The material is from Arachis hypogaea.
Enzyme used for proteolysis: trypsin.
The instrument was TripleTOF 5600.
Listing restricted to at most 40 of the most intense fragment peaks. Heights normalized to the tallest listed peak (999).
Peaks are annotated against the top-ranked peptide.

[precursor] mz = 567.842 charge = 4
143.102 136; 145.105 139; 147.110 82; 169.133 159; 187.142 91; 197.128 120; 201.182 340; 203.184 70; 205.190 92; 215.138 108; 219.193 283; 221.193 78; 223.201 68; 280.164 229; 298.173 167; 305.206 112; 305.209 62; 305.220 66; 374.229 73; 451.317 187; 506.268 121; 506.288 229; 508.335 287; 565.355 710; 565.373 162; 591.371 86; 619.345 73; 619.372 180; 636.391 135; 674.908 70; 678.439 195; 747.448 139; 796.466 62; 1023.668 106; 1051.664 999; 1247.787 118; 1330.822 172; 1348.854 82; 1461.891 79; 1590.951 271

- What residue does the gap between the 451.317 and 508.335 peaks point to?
  The peaks are 57.018 apart, matching glycine (G) with residue mass 57.021.

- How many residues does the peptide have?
  The peptide is 13 residues long.

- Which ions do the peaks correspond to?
  m/z 451.317: y1 +K(itraq8)
m/z 508.335: y2 +G
m/z 565.355: y3 +G
m/z 678.439: y4 +L
m/z 506.288: b2 +(itraq8)-SN
m/z 619.372: b3 +L
m/z 1051.664: b4 +K(itraq8)
m/z 1247.787: b6 +PV
m/z 1348.854: b7 +T
m/z 674.908: b7++
m/z 1461.891: b8 +L
m/z 1590.951: b9 +E
m/z 1330.822: b7-H2O
m/z 591.371: a3
m/z 1023.668: a4
m/z 169.133: int(PV-CO)
m/z 187.142: int(TL-CO)
m/z 197.128: int(PV)
m/z 215.138: int(TL)
m/z 280.164: int(PVT-H2O)
m/z 298.173: int(PVT)
m/z 305.209: whole tag

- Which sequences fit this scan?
  (itraq8)-SNLK(itraq8)PVTLELGGK(itraq8)
Confidence in the match: 99%

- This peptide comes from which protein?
  aldehyde dehydrogenase (NAD(+)) (Ahy_B03g062736, A0A444ZVP7), residues 323 to 335; the same sequence is also encoded elsewhere (other genes: 3).

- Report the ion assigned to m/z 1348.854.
  Peak at m/z 1348.854, assigned b7: the first 7 residues (SNLKPVT), charge 1+.

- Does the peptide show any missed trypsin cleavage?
  Zero.

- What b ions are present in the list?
  b2, b3, b4, b6, b7, b8 and b9.